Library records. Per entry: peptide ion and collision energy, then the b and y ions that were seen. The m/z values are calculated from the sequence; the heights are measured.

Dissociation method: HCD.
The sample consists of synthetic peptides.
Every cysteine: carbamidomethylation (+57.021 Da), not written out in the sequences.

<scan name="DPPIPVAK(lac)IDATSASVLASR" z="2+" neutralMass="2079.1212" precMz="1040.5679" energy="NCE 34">
<mz_array>175.119 213.087 262.151 310.140 333.188 423.224 446.272 520.277 619.345 632.373 690.382 703.410 790.442 829.460 890.498 891.489 962.527 983.054 1003.582 1077.553 1190.638 1390.754 1461.791 1560.859 1657.912 1770.996 1868.049 1906.017</mz_array>
<intensity_array>13 27 4 68 3 20 4 2 3 3 4 5 6 13 4 11 25 9 3 37 28 16 23 5 100 3 5 2</intensity_array>
<ion>"y1+" "b2+" "y2+" "b3+" "y3+" "b4+" "y4+" "b5+" "b6+" "y6+" "b7+" "y7+" "y8+" "y16++" "b8+" "y9+" "y10+" "y19++" "b9+" "y11+" "y12+" "y13+" "y14+" "y15+" "y16+" "y17+" "y18+" "b19+"</ion>
</scan>

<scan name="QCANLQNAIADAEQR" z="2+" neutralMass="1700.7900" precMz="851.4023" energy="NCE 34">
<mz_array>175.119 289.096 303.178 360.134 432.220 474.177 503.257 587.261 618.284 689.321 802.405 873.442 987.485 1115.544 1228.628 1342.671 1413.708 1573.739</mz_array>
<intensity_array>79 31 55 16 15 9 87 7 26 81 55 50 100 69 31 31 36 6</intensity_array>
<ion>"y1+" "b2+" "y2+" "b3+" "y3+" "b4+" "y4+" "b5+" "y5+" "y6+" "y7+" "y8+" "y9+" "y10+" "y11+" "y12+" "y13+" "y14+"</ion>
</scan>

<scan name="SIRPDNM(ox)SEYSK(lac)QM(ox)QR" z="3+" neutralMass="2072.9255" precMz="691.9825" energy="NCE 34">
<mz_array>175.119 201.123 303.178 357.224 389.697 415.695 433.213 450.213 459.211 569.304 578.271 579.266 683.347 778.388 830.383 865.420 917.415 1028.483 1046.457 1244.558 1296.552</mz_array>
<intensity_array>99 24 34 60 14 35 23 63 14 30 79 23 70 51 26 100 44 78 69 12 13</intensity_array>
<ion>"y1+" "b2+" "y2+" "b3+" "y5++" "b7++" "y6++" "y3+" "b8++" "b5+" "y4+" "y8++" "b6+" "y5+" "b7+" "y6+" "b8+" "y7+" "b9+" "y9+" "b11+"</ion>
</scan>

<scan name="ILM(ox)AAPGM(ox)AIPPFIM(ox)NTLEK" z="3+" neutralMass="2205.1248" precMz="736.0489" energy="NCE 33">
<mz_array>147.113 227.175 276.155 374.211 445.248 516.285 554.789 603.315 604.330 670.359 751.365 817.395 864.450 888.432 1001.516 1011.518 1098.569 1108.571 1205.623</mz_array>
<intensity_array>19 15 7 10 10 50 14 97 30 37 10 30 11 38 5 9 7 17 100</intensity_array>
<ion>"y1+" "b2+" "y2+" "b3+" "b4+" "b5+" "y9++" "y10++" "y5+" "b7+" "y6+" "b8+" "y7+" "b9+" "b10+" "y8+" "b11+" "y9+" "y10+"</ion>
</scan>

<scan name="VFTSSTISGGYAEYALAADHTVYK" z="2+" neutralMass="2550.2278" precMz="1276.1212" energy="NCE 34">
<mz_array>147.113 247.144 310.176 348.192 409.245 435.224 510.292 623.304 647.351 762.378 833.415 904.452 1017.536 1088.573 1251.637 1380.679 1451.717 1614.780 1728.823 1815.855</mz_array>
<intensity_array>28 74 31 42 19 18 35 17 100 53 51 79 41 48 44 47 54 18 43 71</intensity_array>
<ion>"y1+" "b2+" "y2+" "b3+" "y3+" "b4+" "y4+" "b6+" "y5+" "y6+" "y7+" "y8+" "y9+" "y10+" "y11+" "y12+" "y13+" "y14+" "y16+" "y17+"</ion>
</scan>

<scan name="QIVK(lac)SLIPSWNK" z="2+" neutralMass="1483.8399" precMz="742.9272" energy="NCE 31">
<mz_array>147.113 242.150 261.156 371.229 447.235 541.334 572.822 628.366 631.320 669.874 741.451 744.404 857.488 944.520 1144.636 1243.704</mz_array>
<intensity_array>48 35 30 7 14 3 3 5 100 3 1 26 10 14 13 16</intensity_array>
<ion>"y1+" "b2+" "y2+" "b6++" "y3+" "b4+" "y9++" "b5+" "y5+" "b11++" "b6+" "y6+" "y7+" "y8+" "y9+" "y10+"</ion>
</scan>

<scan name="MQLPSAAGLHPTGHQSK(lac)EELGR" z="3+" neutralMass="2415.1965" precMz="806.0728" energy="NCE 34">
<mz_array>175.119 232.140 260.106 345.224 373.190 474.267 578.291 603.310 606.802 631.322 657.326 705.852 756.371 774.382 803.426 807.396 830.924 859.434 890.458 894.953 907.454 930.472 973.988 1018.516 1022.514 1079.056 1121.550 1155.575 1212.597 1313.644 1410.697 1547.756 1717.862</mz_array>
<intensity_array>8 4 100 7 8 5 2 2 1 1 1 12 1 9 2 16 2 8 10 9 1 6 12 13 60 11 2 5 8 6 66 9 2</intensity_array>
<ion>"y1+" "y2+" "b2+" "y3+" "b3+" "y4+" "y9++" "y5+" "y10++" "b13++" "y11++" "y12++" "b8+" "y13++" "y6+" "b16++" "y14++" "y15++" "y7+" "y16++" "b17++" "y17++" "y18++" "y8+" "y19++" "y20++" "b21++" "y9+" "y10+" "y11+" "y12+" "y13+" "y15+"</ion>
</scan>

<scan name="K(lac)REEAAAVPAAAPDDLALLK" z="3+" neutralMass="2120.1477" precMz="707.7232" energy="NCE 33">
<mz_array>147.113 260.197 343.677 357.224 373.281 379.196 414.714 442.758 444.318 464.248 478.277 486.267 512.775 548.293 557.402 597.840 615.310 672.429 686.347 757.384 787.456 828.421 884.509 927.489 955.546 1026.583 1097.620 1166.616 1194.673 1237.654</mz_array>
<intensity_array>9 4 4 1 5 9 13 8 5 5 2 1 2 1 8 16 4 5 12 22 3 100 58 96 19 27 16 1 40 3</intensity_array>
<ion>"y1+" "y2+" "b5++" "b2+" "y3+" "b6++" "b7++" "y8++" "y4+" "b8++" "y9++" "b3+" "b9++" "b10++" "y5+" "y12++" "b4+" "y6+" "b5+" "b6+" "y7+" "b7+" "y8+" "b8+" "y9+" "y10+" "y11+" "b11+" "y12+" "b12+"</ion>
</scan>

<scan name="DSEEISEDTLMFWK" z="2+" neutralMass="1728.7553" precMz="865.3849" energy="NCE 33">
<mz_array>147.113 203.066 332.109 333.192 461.151 480.261 574.235 611.301 825.433 940.460 1069.502 1156.534 1269.618 1398.661</mz_array>
<intensity_array>47 33 59 65 61 69 14 43 25 25 14 100 29 9</intensity_array>
<ion>"y1+" "b2+" "b3+" "y2+" "b4+" "y3+" "b5+" "y4+" "y6+" "y7+" "y8+" "y9+" "y10+" "y11+"</ion>
</scan>

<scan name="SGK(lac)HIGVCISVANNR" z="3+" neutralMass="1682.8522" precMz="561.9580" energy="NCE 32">
<mz_array>145.061 173.092 175.119 287.159 289.162 326.674 330.675 345.177 376.208 403.205 467.232 474.242 482.236 573.310 595.320 601.819 652.341 660.342 670.349 751.410 773.426 798.917 933.457 1089.547 1339.690</mz_array>
<intensity_array>6 7 63 8 4 1 3 6 3 13 8 69 10 48 12 48 11 100 1 31 20 1 10 1 1</intensity_array>
<ion>"b2+" "b3++" "y1+" "y5++" "y2+" "b6++" "y6++" "b3+" "b7++" "y3+" "y8++" "y4+" "b4+" "y5+" "b5+" "y11++" "b6+" "y6+" "y12++" "b7+" "y7+" "y14++" "y8+" "y10+" "y12+"</ion>
</scan>

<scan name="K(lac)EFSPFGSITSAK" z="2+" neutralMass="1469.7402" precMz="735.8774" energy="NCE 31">
<mz_array>147.113 218.150 330.166 406.230 433.208 454.248 477.234 519.314 564.266 627.306 663.367 810.436 907.488 952.441 994.520 1141.589 1253.605 1270.631</mz_array>
<intensity_array>32 7 100 23 2 16 71 9 20 49 32 18 90 1 40 66 33 18</intensity_array>
<ion>"y1+" "y2+" "b2+" "y4+" "b7++" "y9++" "b3+" "y5+" "b4+" "b11++" "y7+" "y8+" "y9+" "b8+" "y10+" "y11+" "b11+" "y12+"</ion>
</scan>

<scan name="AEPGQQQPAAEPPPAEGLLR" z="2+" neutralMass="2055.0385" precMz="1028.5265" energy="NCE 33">
<mz_array>175.119 201.087 288.203 458.309 483.220 611.278 739.337 755.441 852.494 907.427 928.487 949.547 978.464 1078.589 1107.506 1149.626 1220.663 1317.716 1445.775 1573.833</mz_array>
<intensity_array>5 2 2 9 3 3 7 4 9 10 13 100 1 12 3 11 5 82 8 3</intensity_array>
<ion>"y1+" "b2+" "y2+" "y4+" "b5+" "b6+" "b7+" "y7+" "y8+" "b9+" "y18++" "y9+" "b10+" "y10+" "b11+" "y11+" "y12+" "y13+" "y14+" "y15+"</ion>
</scan>